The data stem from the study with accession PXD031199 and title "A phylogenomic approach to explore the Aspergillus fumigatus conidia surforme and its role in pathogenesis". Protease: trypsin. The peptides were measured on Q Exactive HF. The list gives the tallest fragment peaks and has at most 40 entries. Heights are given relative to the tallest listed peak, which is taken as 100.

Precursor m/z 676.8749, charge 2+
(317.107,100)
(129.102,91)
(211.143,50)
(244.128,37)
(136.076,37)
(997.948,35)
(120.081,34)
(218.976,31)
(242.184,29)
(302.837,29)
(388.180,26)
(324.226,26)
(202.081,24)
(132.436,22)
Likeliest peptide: SNDVIEPILKPQ
Chance of being right: 50%
Next best: anything else - 50%
Explained peaks:
b2: 202.08
y2: 244.13
b3: 317.11
int. PIL: 324.23